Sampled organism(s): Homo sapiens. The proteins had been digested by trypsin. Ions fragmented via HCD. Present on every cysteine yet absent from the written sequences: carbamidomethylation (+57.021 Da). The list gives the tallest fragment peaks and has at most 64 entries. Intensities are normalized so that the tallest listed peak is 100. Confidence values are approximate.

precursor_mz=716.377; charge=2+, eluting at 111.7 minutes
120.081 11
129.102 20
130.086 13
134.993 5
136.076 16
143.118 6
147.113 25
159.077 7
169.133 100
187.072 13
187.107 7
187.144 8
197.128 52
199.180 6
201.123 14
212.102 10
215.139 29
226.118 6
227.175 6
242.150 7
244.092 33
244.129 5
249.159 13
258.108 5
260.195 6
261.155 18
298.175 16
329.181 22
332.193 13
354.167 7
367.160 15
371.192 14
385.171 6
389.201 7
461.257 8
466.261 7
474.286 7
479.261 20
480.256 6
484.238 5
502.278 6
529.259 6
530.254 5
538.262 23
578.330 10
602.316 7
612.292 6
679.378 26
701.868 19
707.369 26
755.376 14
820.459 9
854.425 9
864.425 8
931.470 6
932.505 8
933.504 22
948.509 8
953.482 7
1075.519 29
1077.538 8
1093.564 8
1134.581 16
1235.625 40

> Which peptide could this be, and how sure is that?
PVTGEQIEVFANK, 0.99

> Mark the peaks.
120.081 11 Imm-F
129.102 20 y1-H2O
130.086 13 y1-NH3
134.993 5 none
136.076 16 none
143.118 6 none
147.113 25 y1
159.077 7 int TG
169.133 100 a2
187.072 13 int GE
187.107 7 none
187.144 8 none
197.128 52 b2
199.180 6 none
201.123 14 int VT
212.102 10 none
215.139 29 none
226.118 6 none
227.175 6 none
242.150 7 int QI
244.092 33 none
244.129 5 y2-NH3
249.159 13 none
258.108 5 int EQ
260.195 6 none
261.155 18 y2
298.175 16 b3
329.181 22 none
332.193 13 y3
354.167 7 none
367.160 15 none
371.192 14 int EQI
385.171 6 none
389.201 7 none
461.257 8 none
466.261 7 none
474.286 7 none
479.261 20 y4
480.256 6 none
484.238 5 b5
502.278 6 none
529.259 6 none
530.254 5 none
538.262 23 none
578.330 10 y5
602.316 7 none
612.292 6 b6
679.378 26 none
701.868 19 none
707.369 26 y6
755.376 14 none
820.459 9 y7
854.425 9 b8
864.425 8 none
931.470 6 none
932.505 8 none
933.504 22 none
948.509 8 y8
953.482 7 b9
1075.519 29 none
1077.538 8 none
1093.564 8 none
1134.581 16 y10
1235.625 40 y11

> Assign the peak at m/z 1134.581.
m/z 1134.581 is identified as y10, representing the last 10 residues (GEQIEVFANK), charge 1+.

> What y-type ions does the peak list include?
y1, y2, y3, y4, y5, y6, y7, y8, y10 and y11.